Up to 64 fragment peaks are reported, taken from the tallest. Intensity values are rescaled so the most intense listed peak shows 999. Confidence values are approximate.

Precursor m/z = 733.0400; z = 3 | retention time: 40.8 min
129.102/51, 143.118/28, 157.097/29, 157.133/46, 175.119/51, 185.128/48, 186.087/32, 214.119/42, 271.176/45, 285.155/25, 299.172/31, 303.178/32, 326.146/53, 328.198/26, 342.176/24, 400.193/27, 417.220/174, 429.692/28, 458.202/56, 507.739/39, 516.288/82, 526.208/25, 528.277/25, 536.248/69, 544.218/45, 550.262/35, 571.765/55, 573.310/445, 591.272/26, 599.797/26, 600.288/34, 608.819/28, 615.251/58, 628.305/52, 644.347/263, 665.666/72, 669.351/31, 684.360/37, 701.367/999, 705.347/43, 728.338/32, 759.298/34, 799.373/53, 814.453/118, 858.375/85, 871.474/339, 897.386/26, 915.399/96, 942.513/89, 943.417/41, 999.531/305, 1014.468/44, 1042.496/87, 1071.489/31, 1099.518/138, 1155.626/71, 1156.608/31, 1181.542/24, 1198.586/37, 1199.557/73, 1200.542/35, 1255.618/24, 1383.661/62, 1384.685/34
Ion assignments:
- y1 +R, 175.12
- y2 +Q, 303.18
- y3 +N, 417.22
- y4 +V, 516.29
- y5 +G, 573.31
- y6 +A, 644.35
- y7 +G, 701.37
- y8 +L, 814.45
- y9 +G, 871.47
- y10 +A, 942.51
- y11 +G, 999.53
- y13 +GV, 1155.63
- b2 +LA, 185.13
- b8, 728.34
- b9 +A, 799.37
- b12 +SGV, 1042.50
- b13 +G, 1099.52
- b14 +V, 1198.59
- b15 +G, 1255.62
- b17 +AG, 1383.66
- y3-NH3, 400.19
- a2, 157.13
- GV-CO internal, 129.10
- GV internal, 157.10
- GAG internal, 186.09
- VN internal, 214.12
- GVGA internal, 285.16
- GAGL internal, 299.17
- PGGN internal, 326.15
- VNQ internal, 342.18
- PGGNSM internal, 544.22
Rank 1: LAPGGNSMASGVGVGAGLGAGVNQR - 99%
Modified residues: none
Formula: C90H153N31O31S
Calculated mass: 2196.1069 Da
Share of listed intensity explained: 73%
Backbone bonds with an ion: 16 of 24
From protein: Transcription factor SOX-2 (SOX2, P48431)
Location: 132-156
Precursor neutral mass: 2196.098 Da
Order not shown by the fragments: L1-A2, P3-M8, S10-V12

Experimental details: The sample comes from Homo sapiens. Which fragmentation method? HCD.